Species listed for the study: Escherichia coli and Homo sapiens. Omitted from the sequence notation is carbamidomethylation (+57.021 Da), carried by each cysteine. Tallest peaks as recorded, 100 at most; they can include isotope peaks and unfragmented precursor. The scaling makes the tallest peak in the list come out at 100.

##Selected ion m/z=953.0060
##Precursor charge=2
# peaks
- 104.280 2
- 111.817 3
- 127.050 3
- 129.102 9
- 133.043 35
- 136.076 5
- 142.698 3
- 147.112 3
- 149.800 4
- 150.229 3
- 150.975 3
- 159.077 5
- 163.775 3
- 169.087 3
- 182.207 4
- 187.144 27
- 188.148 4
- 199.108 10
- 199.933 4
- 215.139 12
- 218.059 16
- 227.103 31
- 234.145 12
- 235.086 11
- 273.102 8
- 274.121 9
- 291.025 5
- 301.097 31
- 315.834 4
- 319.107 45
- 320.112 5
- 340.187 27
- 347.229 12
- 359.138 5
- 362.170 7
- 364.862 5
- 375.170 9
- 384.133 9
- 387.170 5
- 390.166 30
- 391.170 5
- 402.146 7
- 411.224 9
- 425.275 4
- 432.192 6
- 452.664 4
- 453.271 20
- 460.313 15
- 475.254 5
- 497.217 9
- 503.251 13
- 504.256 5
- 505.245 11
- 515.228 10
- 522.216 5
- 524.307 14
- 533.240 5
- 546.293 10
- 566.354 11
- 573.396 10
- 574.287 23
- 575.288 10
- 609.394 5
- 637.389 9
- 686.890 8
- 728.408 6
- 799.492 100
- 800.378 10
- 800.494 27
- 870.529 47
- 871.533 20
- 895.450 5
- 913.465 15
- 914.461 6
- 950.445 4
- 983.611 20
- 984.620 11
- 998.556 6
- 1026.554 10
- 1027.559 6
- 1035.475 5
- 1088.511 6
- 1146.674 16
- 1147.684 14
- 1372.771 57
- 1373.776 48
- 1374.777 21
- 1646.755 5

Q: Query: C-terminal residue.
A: That is lysine (K).

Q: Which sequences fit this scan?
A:
  TLCGTPEYLAPEIILSK: secure

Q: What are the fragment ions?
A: 799.492 y7, 1372.771 y12, 1373.776 y12 13C, 870.529 y8, 319.107 internal CGT, 133.043 Imm-C(cam), 227.103 internal PE, 301.097 internal CGT-18, 390.166 internal PEY, 187.144 a2, 340.187 internal PEI, 800.494 y7 13C, 574.287 internal PEYLA, 1374.777 y12 13C2, 871.533 y8 13C, 453.271 internal PEII, 983.611 y9, 218.059 internal CG, 1146.674 y10, 460.313 y4, 1147.684 y10 13C, 503.251 internal PEYL, 215.139 b2, 234.145 y2, 347.229 y3, 505.245 a5, 984.620 y9 13C, 566.354 internal PEIIL, 199.108 internal TP, 575.288 internal PEYLA 13C, 515.228 b5-18, 573.396 y5, 274.121 internal LC, 375.170 b3, 129.102 y1-18, 411.224 internal LAPE, 686.890 y12^2, 728.408 y13-18^2, 432.192 b4, 1088.511 b10-18, 391.170 internal PEY 13C, 1035.475 b9, 320.112 internal CGT 13C, 533.240 b5, 159.077 internal GT, 136.076 Imm-Y, 504.256 internal PEYL 13C, 188.148 a2 13C, 147.112 y1

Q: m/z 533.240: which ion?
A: m/z 533.240 represents b5, namely the first 5 residues (TLCGT), charge 1+.

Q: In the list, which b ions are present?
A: b2, b3, b4, b5 and b9.

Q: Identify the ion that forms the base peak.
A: The annotation at m/z 799.492 is y7, which stands for the last 7 residues (PEIILSK), charge 1+.

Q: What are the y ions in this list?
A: y1, y2, y3, y4, y5, y7, y8, y9, y10 and y12.